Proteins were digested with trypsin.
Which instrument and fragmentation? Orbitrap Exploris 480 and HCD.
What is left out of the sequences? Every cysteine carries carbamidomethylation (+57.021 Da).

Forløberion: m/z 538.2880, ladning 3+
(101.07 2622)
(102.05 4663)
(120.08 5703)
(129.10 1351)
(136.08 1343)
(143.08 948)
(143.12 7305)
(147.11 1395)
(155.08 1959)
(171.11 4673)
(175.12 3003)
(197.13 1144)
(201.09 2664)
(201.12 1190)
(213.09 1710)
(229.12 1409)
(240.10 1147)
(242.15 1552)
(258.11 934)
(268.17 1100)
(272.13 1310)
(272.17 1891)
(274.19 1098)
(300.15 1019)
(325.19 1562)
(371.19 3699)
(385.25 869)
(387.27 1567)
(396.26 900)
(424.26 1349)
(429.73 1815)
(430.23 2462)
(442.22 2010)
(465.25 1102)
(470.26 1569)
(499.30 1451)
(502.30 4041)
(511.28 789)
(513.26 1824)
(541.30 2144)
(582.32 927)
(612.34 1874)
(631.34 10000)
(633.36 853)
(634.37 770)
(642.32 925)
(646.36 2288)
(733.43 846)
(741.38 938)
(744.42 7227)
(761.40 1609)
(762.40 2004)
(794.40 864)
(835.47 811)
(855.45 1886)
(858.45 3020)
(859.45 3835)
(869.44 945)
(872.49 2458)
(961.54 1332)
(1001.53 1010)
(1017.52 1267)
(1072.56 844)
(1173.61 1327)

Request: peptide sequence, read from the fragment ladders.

The neutral mass calculated from the precursor m/z 538.2880 and charge 3+ is 1611.842 Da.

Beginning at water plus a proton (19.018), read the y ions from the C-terminus:
y1 175.12: +156.10 = R
y2 274.19: +99.07 = V
y3 387.27: +113.08 = L/I
y4 502.30: +115.03 = D
y5 631.34: +129.04 = E
y6 744.42: +113.08 = L/I
y7 872.49: +128.07 = Q
y8 1001.53: +129.04 = E
y9 1072.56: +71.03 = A
Intact peptide (MH+) less the final y ion: 540.29 = a gap (residues unknown)

b-ion ladder, read starting at the N-terminus, from a single proton (1.007):
b2 171.11: +170.10 = a gap that could be A + V, or G + L/I
b3 242.15: +71.04 = A
b4 371.19: +129.04 = E
b5 470.26: +99.07 = V
b6 541.30: +71.04 = A
b7 612.34: +71.04 = A
b8 741.38: +129.04 = E
b9 869.44: +128.06 = Q

Together the steps give <gap 170.10>AEVAAEQLEDLVR, with each open stretch written as its mass. I and L are not distinguished.

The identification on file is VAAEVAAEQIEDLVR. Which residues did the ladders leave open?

VA weighs 170.106, for the gap of 170.10.
The peptide's calculated mass is 1611.847 Da.

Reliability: 99%
Ion assignments: Q immonium = 101.07, E immonium = 102.05, internal-AA = 143.08, a2 = 143.12, b2 = 171.11, y1 = 175.12, internal-AE = 201.09, internal-EV-CO = 201.12, internal-EV = 229.12, internal-EQ-H2O = 240.10, b3 = 242.15, internal-EQ = 258.11, internal-AAE = 272.13, y2 = 274.19, internal-AEV = 300.15, b4 = 371.19, y3 = 387.27, b5 = 470.26, y4 = 502.30, b6 = 541.30, b7 = 612.34, y5 = 631.34, b8 = 741.38, y6 = 744.42, y7-NH3 = 855.45, b9 = 869.44, y7 = 872.49, y8 = 1001.53, y9 = 1072.56
Another precursor seems to contribute: AVPGIGVSAPDFNLPR, charge 3, m/z 537.29; its peaks: b3 = 268.17, y2 = 272.17, b4 = 325.19, y3 = 385.25, y4 = 499.30, y5 = 646.36, y6 = 761.40, y7 = 858.45